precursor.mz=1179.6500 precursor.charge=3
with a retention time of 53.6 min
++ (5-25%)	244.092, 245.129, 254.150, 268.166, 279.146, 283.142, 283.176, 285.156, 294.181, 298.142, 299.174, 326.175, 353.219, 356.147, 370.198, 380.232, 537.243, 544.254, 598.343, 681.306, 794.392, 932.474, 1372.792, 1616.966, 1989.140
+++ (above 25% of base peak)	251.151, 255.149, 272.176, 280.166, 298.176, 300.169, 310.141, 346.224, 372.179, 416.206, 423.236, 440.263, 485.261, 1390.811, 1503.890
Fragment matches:
- a2+, 272.176
- int PLS-H2O, 280.166
- int GQP, 283.142
- int LNG, 285.156
- int VPP, 294.181
- int PLS, 298.176
- b2+, 300.169
- int PPD, 310.141
- int PHH, 372.179
- y4-NH3+, 423.236
- y4+, 440.263
- int PHHL, 485.261
- int PPDPH, 544.254
- int PHHLL, 598.343
- int PPDPHH, 681.306
- y13-H2O+, 1372.792
- y13+, 1390.811
- y14+, 1503.890
- y15+, 1616.966
Ranking:
- WLLNGQPLSMVPPDPHHLLPDGTLLLLQPPAR with an M+1 precursor (0.50)
- WLLN[+0.9840]GQPLSMVPPDPHHLLPDGTLLLLQPPAR (0.05)
The extra dalton could be deamidation or an isotope peak.

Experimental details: Biological source: Homo sapiens. Sample conditions: material: urinary exosomes. The protease used was trypsin. The technique used to fragment the peptides was HCD.